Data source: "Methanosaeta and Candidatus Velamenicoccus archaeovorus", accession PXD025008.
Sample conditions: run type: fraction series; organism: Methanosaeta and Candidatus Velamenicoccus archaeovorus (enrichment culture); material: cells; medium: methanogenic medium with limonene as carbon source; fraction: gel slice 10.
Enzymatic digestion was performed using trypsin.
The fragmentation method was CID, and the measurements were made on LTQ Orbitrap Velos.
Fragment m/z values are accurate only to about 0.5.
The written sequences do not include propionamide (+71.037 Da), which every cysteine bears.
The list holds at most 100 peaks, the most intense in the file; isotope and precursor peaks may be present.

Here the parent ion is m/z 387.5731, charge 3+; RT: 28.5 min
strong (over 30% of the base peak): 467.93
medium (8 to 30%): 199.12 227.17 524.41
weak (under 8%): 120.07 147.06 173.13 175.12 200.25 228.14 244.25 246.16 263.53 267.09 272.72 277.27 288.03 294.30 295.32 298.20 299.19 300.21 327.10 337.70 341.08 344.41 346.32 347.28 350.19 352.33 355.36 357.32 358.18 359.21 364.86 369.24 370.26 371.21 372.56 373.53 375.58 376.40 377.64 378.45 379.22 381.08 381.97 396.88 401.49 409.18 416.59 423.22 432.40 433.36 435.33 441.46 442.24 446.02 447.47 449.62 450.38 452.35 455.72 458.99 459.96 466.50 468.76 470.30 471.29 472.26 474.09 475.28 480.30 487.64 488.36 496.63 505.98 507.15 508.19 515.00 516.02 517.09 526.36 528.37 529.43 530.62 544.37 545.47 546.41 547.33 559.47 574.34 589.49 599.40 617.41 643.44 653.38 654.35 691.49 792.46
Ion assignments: 544.37 is y(5)+; 272.72 is y(5)++; 432.40 is y(8)++; 467.93 is y(9)++; 524.41 is y(10)++; 227.17 is b(2)+; 458.99 is y(9)-H2O++; 199.12 is a(2)+; 545.47 is y(5)+ isotope
Peptide: LLAATFPATKK
Conf.: 99%
Modified residues: none; Monoisotopic mass: 1159.6965 Da; Precursor error: +0.8 ppm; Explained intensity: 74%; Cleavages seen: 4 of 10; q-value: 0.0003; Measured neutral mass: 1159.697 Da